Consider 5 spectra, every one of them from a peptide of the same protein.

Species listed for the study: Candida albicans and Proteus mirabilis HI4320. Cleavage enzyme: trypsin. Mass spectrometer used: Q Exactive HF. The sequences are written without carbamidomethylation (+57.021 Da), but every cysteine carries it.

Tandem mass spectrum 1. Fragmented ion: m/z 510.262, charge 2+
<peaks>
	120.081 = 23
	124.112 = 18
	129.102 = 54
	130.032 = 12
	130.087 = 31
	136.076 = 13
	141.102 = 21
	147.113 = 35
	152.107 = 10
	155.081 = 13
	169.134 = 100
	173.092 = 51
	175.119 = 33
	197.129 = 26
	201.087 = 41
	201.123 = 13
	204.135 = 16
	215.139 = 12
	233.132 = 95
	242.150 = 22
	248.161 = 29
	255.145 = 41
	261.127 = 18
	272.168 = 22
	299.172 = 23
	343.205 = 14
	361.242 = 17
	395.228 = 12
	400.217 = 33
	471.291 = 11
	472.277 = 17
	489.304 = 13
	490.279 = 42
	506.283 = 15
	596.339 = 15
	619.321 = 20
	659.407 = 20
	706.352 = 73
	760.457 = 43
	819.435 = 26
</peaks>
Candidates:
1. AEISEFAPR | 99%
Ions assigned:
y(1)+ 175.119
y(2)+ 272.168
y(3)+ 343.205
y(4)+ 490.279
y(5)+ 619.321
y(6)+ 706.352
y(7)+ 819.435
b(2)+ 201.087
y(2)-NH3+ 255.145
a(2)+ 173.092
immonium F 120.081
Likely co-fragmented peptide: M[+15.9949]ITGIQITK (2+, m/z 510.79): y(1)+ 147.113, y(2)+ 248.161, b(2)+ 261.127, y(3)+ 361.242, y(4)+ 489.304, y(6)+ 659.407, y(7)+ 760.457

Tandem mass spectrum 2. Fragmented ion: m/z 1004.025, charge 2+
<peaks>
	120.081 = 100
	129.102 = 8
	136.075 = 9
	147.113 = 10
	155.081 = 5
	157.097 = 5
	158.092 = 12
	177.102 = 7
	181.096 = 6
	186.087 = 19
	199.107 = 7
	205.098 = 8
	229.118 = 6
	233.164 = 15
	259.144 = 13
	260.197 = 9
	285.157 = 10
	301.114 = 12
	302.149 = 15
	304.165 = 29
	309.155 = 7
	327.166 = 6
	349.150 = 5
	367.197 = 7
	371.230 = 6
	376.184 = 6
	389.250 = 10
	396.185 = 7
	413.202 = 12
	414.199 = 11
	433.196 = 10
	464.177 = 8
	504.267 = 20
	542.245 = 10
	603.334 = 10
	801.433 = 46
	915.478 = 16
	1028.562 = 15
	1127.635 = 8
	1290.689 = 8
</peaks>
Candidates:
1. VGFIDGQYVLNPTVDELK | 99%
Ions assigned:
y(1)+ 147.113
y(2)+ 260.197
y(4)+ 504.267
y(5)+ 603.334
y(7)+ 801.433
y(8)+ 915.478
y(9)+ 1028.562
y(10)+ 1127.635
y(11)+ 1290.689
b(2)+ 157.097
b(3)+ 304.165
y(3)-H2O+ 371.230
a(2)+ 129.102
internal GQ-CO 158.092
internal GF-CO 177.102
internal PT-H2O 181.096
internal GQ 186.087
internal PT 199.107
internal GF 205.098
internal ID 229.118
internal DGQ 301.114
internal GQY 349.150
internal FID 376.184
internal PTVD 413.202
internal IDGQ 414.199
internal DGQY 464.177
internal PTVDE 542.245
immonium F 120.081
immonium Y 136.075

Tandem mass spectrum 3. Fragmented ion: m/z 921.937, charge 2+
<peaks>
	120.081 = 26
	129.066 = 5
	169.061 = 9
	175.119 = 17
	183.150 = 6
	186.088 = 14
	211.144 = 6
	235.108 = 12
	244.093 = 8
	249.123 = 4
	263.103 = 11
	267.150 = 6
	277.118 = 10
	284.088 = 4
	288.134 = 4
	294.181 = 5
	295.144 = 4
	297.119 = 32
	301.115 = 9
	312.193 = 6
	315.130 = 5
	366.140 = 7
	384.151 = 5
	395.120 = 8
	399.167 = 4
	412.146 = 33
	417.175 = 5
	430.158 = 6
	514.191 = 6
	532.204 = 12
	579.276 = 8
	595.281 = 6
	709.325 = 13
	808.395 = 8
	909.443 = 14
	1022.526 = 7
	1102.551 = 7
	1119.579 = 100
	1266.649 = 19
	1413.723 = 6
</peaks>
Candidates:
1. EGQDFFPLTVNYQER | 99%
Ions assigned:
y(1)+ 175.119
y(4)+ 595.281
y(5)+ 709.325
y(6)+ 808.395
y(7)+ 909.443
y(8)+ 1022.526
y(9)+ 1119.579
y(10)+ 1266.649
y(11)+ 1413.723
b(3)+ 315.130
b(4)+ 430.158
y(9)-NH3+ 1102.551
b(2)-H2O+ 169.061
b(3)-H2O+ 297.119
b(4)-H2O+ 412.146
internal PL-CO 183.150
internal GQ 186.088
internal PL 211.144
internal DF-CO 235.108
internal QD 244.093
internal DF 263.103
internal FF-CO 267.150
internal PLT-H2O 294.181
internal FF 295.144
internal GQD 301.115
internal PLT 312.193
immonium F 120.081

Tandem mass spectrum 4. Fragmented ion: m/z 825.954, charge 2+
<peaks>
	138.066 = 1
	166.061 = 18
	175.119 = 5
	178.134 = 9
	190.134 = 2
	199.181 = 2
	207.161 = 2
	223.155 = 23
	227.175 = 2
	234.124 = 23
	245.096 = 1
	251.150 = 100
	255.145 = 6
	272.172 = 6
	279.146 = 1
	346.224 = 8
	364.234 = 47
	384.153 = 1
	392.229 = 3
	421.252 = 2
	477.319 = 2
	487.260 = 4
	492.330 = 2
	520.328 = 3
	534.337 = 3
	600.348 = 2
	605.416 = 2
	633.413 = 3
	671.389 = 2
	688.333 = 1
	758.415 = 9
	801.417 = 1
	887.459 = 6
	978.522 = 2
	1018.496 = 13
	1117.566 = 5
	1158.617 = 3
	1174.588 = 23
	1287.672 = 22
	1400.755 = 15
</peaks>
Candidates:
1. LHILGVMESAISQPR | 99%
Ions assigned:
y(1)+ 175.119
y(2)+ 272.172
y(4)+ 487.260
y(5)+ 600.348
y(6)+ 671.389
y(7)+ 758.415
y(8)+ 887.459
y(9)+ 1018.496
y(10)+ 1117.566
y(11)+ 1174.588
y(12)+ 1287.672
y(13)+ 1400.755
b(2)+ 251.150
b(3)+ 364.234
b(4)+ 477.319
b(5)+ 534.337
b(6)+ 633.413
y(2)-NH3+ 255.145
b(3)-H2O+ 346.224
a(2)+ 223.155
a(6)+ 605.416
internal IL-CO 199.181
internal IL 227.175
internal HILG 421.252

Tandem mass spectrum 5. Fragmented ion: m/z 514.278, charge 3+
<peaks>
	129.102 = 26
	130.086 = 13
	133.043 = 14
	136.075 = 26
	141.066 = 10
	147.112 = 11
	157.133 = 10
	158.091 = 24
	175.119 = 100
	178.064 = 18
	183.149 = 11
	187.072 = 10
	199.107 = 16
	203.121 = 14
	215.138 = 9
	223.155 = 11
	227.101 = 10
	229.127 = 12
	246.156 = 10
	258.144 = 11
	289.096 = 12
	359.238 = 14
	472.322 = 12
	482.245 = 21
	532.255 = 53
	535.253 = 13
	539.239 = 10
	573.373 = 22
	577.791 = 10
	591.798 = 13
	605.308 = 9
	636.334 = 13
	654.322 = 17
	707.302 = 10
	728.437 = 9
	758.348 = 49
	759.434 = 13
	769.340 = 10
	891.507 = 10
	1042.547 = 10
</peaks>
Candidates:
1. REGRPGEGETLIAR | 99%
Ions assigned:
y(1)+ 175.119
y(2)+ 246.156
y(3)+ 359.238
y(4)+ 472.322
y(5)+ 573.373
y(7)+ 759.434
y(10)+ 1042.547
b(10)++ 535.253
b(11)++ 591.798
y(1)-NH3+ 158.091
y(2)-NH3+ 229.127
b(4)-NH3+ 482.245

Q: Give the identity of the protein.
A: Polyribonucleotide nucleotidyltransferase (pnp, B4F2C3, Proteus mirabilis).

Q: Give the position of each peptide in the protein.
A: EGQDFFPLTVNYQER (52-66), REGRPGEGETLIAR (80-93), VGFIDGQYVLNPTVDELK (154-171), LHILGVMESAISQPR (531-545), AEISEFAPR (546-554).

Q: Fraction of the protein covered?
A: Covered: 71 of 709 residues = 10%.